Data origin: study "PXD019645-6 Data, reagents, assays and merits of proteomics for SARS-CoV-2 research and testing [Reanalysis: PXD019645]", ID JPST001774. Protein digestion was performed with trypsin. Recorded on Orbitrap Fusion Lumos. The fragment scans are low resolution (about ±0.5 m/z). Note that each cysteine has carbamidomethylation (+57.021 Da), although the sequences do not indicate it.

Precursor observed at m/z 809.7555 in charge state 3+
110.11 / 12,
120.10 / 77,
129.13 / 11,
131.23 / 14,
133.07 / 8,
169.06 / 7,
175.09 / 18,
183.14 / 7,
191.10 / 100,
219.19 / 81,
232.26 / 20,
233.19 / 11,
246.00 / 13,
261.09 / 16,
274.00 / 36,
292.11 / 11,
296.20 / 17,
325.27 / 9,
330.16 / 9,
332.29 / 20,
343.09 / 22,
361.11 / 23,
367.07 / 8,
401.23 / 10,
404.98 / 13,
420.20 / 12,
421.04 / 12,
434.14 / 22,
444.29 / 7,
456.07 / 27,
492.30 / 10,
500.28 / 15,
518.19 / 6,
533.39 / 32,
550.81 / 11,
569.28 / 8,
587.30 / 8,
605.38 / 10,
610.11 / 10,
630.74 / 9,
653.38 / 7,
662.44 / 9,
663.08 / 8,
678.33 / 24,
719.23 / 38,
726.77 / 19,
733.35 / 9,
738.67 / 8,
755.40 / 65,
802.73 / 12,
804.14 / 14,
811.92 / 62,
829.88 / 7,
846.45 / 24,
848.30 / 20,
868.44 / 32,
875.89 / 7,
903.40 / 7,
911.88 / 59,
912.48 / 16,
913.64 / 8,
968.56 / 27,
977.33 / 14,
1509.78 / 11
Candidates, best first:
* AFLCLSLIGPHKLEEGEVAMGR (prob. 0.99)
Mods: only the fixed ones; Chemical formula: C107H175N29O31S2; Theoretical neutral mass: 2426.2450 Da; Mass error: -0.1 ppm; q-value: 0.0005; Neutral mass: 2426.245 Da; Order taken from the database: A1-F2, G9-P10, K12-L13, A19-M20
Assignments:
110.11 / 12 "imm. H",
120.10 / 77 "imm. F",
129.13 / 11 "unknown",
131.23 / 14 "unknown",
133.07 / 8 "unknown",
169.06 / 7 "unknown",
175.09 / 18 "y1",
183.14 / 7 "unknown",
191.10 / 100 "a2",
219.19 / 81 "b2",
232.26 / 20 "y2",
233.19 / 11 "unknown",
246.00 / 13 "unknown",
261.09 / 16 "unknown",
274.00 / 36 "unknown",
292.11 / 11 "unknown",
296.20 / 17 "unknown",
325.27 / 9 "unknown",
330.16 / 9 "unknown",
332.29 / 20 "b3",
343.09 / 22 "unknown",
361.11 / 23 "unknown",
367.07 / 8 "unknown",
401.23 / 10 "unknown",
404.98 / 13 "unknown",
420.20 / 12 "unknown",
421.04 / 12 "unknown",
434.14 / 22 "y4",
444.29 / 7 "unknown",
456.07 / 27 "unknown",
492.30 / 10 "b4",
500.28 / 15 "unknown",
518.19 / 6 "unknown",
533.39 / 32 "y5",
550.81 / 11 "unknown",
569.28 / 8 "unknown",
587.30 / 8 "b5-H2O",
605.38 / 10 "b5 or b11(2+)",
610.11 / 10 "y11(2+)",
630.74 / 9 "unknown",
653.38 / 7 "unknown",
662.44 / 9 "y6",
663.08 / 8 "unknown",
678.33 / 24 "y12(2+)",
719.23 / 38 "y7",
726.77 / 19 "unknown",
733.35 / 9 "unknown",
738.67 / 8 "unknown",
755.40 / 65 "y14(2+)",
802.73 / 12 "unknown",
804.14 / 14 "parent-H2O(3+)",
811.92 / 62 "y15(2+)",
829.88 / 7 "unknown",
846.45 / 24 "b15-NH3(2+) or b15-H2O(2+)",
848.30 / 20 "y8",
868.44 / 32 "y16(2+)",
875.89 / 7 "unknown",
903.40 / 7 "unknown",
911.88 / 59 "y17(2+)",
912.48 / 16 "unknown",
913.64 / 8 "unknown",
968.56 / 27 "y18(2+)",
977.33 / 14 "y9",
1509.78 / 11 "y14"